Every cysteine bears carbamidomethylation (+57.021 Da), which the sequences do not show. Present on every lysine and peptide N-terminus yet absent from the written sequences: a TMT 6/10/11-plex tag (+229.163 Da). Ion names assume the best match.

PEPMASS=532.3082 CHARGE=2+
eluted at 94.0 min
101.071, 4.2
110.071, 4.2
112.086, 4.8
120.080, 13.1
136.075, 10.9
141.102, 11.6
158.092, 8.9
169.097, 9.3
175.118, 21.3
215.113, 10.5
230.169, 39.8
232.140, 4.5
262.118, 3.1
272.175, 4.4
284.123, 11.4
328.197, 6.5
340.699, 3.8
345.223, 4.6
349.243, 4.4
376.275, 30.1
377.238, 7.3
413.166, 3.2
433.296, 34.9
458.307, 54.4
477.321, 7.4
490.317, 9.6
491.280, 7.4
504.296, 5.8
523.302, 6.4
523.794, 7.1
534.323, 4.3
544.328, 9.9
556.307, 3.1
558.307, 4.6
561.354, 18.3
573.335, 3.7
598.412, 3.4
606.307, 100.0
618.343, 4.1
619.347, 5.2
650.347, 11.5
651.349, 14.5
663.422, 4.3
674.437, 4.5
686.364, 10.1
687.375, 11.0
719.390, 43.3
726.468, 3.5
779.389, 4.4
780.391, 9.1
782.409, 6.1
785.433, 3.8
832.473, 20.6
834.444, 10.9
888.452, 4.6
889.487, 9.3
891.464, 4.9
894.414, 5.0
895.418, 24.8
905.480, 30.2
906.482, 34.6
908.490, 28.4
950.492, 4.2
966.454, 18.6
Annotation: none made
Assignment: unidentified
Observed mass: 1062.602 Da

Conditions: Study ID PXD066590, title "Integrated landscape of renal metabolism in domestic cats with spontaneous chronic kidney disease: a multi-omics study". Organism: Felis catus. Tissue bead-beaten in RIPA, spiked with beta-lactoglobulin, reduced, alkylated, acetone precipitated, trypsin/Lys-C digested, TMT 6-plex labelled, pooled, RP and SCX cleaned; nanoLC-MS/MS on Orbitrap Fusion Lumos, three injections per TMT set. Sample details: material: kidney cortex. Proteins were subjected to digestion with trypsin. The data come from Orbitrap Fusion Lumos.